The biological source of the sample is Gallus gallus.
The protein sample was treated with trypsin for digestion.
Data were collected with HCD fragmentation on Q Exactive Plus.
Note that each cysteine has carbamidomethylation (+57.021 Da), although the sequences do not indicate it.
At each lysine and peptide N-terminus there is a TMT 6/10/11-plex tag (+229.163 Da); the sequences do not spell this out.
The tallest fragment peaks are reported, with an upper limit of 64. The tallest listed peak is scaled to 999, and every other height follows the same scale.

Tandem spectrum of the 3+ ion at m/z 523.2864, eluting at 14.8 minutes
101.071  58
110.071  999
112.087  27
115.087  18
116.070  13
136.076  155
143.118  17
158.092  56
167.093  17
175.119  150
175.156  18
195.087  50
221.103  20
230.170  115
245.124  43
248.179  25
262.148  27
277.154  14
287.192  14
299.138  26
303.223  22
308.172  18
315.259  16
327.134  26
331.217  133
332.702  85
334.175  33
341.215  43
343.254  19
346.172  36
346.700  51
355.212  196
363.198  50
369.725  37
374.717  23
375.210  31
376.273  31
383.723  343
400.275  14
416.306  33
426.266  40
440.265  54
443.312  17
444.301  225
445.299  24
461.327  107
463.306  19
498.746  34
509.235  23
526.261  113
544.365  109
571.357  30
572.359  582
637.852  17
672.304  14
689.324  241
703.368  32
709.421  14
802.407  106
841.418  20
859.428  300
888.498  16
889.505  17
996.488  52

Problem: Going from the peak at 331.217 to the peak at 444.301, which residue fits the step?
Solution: The residue mass of leucine or isoleucine (L/I) is 113.084, which matches the gap of 113.084.

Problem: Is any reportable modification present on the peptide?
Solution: No modifications to list.

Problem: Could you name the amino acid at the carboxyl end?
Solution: Arginine, R.

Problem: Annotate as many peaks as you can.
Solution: 175.119 = y(1) +R | 262.148 = y(2) +S | 363.198 = y(3) +T | 526.261 = y(4) +Y | 689.324 = y(5) +Y | 802.407 = y(6) +L | 859.428 = y(7) +G | 996.488 = y(8) +H | 498.746 = y(8)^2 | 331.217 = b(1) +T | 444.301 = b(2) +L | 572.359 = b(3) +Q | 709.421 = b(4) +H | 355.212 = b(4)^2 | 383.723 = b(5)^2 +G | 440.265 = b(6)^2 +L | 158.092 = y(1)-NH3 | 245.124 = y(2)-NH3 | 346.172 = y(3)-NH3 | 509.235 = y(4)-NH3 | 841.418 = y(7)-H2O | 346.700 = b(4)-NH3^2 | 374.717 = b(5)-H2O^2 | 375.210 = b(5)-NH3^2 | 303.223 = a(1) | 416.306 = a(2) | 544.365 = a(3) | 167.093 = int HG-CO | 195.087 = int HG | 277.154 = int LY | 299.138 = int YY-CO | 308.172 = int HGL | 327.134 = int YY | 334.175 = int GLY | 101.071 = Q immonium | 110.071 = H immonium | 112.087 = R-NH3 immonium | 136.076 = Y immonium | 230.170 = tag ion

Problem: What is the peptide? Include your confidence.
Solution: TLQHGLYYTSR
Est. probability: 99%